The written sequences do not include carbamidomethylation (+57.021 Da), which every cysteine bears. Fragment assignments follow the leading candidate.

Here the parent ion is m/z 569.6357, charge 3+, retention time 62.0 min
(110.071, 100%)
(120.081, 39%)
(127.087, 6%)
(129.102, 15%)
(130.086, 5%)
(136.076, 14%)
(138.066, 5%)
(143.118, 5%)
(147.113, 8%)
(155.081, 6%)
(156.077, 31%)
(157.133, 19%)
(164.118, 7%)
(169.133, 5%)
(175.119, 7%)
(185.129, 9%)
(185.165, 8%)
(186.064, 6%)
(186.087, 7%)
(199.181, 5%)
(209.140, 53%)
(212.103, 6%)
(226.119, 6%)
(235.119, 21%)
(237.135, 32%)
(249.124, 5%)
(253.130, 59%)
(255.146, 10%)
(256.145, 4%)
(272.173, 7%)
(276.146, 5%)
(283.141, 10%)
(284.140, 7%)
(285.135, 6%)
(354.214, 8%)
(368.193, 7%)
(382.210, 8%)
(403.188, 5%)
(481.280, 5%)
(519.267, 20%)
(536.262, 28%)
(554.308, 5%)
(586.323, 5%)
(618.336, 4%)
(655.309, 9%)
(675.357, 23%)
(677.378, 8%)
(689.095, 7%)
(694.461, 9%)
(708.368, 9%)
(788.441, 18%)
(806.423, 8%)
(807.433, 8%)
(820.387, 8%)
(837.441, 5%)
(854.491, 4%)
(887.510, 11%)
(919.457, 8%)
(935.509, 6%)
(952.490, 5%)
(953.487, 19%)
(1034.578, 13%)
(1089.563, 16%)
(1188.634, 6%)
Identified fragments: 156.077 -> y1 +H, 253.130 -> y2 +P, 536.262 -> y4 +PW, 820.387 -> y6 +FH, 919.457 -> y7 +V, 1089.563 -> y9 +GL, 1188.634 -> y10 +V, 237.135 -> b2 +HV, 519.267 -> b6, 618.336 -> b7 +V, 675.357 -> b8 +G, 788.441 -> b9 +L, 887.510 -> b10 +V, 1034.578 -> b11 +F, 586.323 -> b12++ +H, 138.066 -> y1-H2O, 235.119 -> y2-H2O, 276.146 -> b3-H2O, 209.140 -> a2, 127.087 -> internal GP-CO, 155.081 -> internal GP, 212.103 -> internal GPG, 226.119 -> internal PGA, 256.145 -> internal PW-CO, 283.141 -> internal GPGA, 284.140 -> internal PW, 285.135 -> internal FH, 382.210 -> internal PGAVG, 110.071 -> Imm-H, 120.081 -> Imm-F
Best match: HVGPGAVGLVFHPWPH, confident
Formula: C83H115N23O17 | Monoisotopic mass: 1705.8841 Da | Precursor mass error: +0.7 ppm | Intensity explained: 68% | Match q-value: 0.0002 | Observed mass: 1705.885 Da | Peptide ends: one end was not made by the enzyme | Order not shown by the fragments: H1-V2, G3-A6, P13-W14

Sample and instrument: Enzyme: trypsin. The instrument in this experiment was Orbitrap Exploris 480; ions were fragmented by HCD.